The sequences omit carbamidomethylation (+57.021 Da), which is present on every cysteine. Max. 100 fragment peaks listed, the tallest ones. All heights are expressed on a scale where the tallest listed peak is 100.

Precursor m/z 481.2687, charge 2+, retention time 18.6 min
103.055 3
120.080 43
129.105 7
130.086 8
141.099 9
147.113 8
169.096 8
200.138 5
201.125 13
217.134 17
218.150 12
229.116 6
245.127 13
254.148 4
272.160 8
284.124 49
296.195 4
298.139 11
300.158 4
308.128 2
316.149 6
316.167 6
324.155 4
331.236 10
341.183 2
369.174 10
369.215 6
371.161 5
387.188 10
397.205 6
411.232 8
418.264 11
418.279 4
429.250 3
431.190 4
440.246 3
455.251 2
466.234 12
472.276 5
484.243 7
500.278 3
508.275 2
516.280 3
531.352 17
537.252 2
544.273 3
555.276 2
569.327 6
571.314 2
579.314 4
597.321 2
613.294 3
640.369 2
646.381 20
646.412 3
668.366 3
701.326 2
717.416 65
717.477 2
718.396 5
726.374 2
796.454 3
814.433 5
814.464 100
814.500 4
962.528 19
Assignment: FPADISLAK, 0.99
Chemical formula: C45H72N10O13 | Calculated mass: 960.5280 Da | Mass error: -5.4 ppm | Intensity explained: 79% | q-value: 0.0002 | Measured neutral mass: 960.523 Da | Order not shown by the fragments: none
Peak labels:
y8 814.46
y7 717.42
internal PAD 284.12
imm(F) 120.08
y6 646.38
a2 217.13
y5 531.35
b2 245.13
y2-NH3 201.13
y2 218.15
internal DIS-H2O 298.14
y4 418.26
internal ADIS 387.19
y3 331.24
internal PA-CO 141.10
y1 147.11
y1-NH3 130.09
internal SLA 272.16
internal PA 169.10
y1-H2O 129.11
internal PADIS 484.24
b3 316.17
internal PADI 397.21
internal DIS 316.15
internal DI 229.12
p-H2O 2+ 472.28
y2-H2O 200.14
b4 431.19
internal ADI 300.16
internal SLA-H2O 254.15
b6-H2O 613.29
a5 516.28
b5 544.27
y8-H2O 796.45
internal PADISL 597.32
b7-H2O 726.37

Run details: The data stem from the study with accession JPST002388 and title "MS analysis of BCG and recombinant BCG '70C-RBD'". Recorded for this sample: organism: Mycobacterium bovis BCG; medium: Sauton medium; extract: SDS-PAGE gel band, in-gel trypsin digest. The digest was prepared with trypsin. The mass spectrometer was TripleTOF 5600.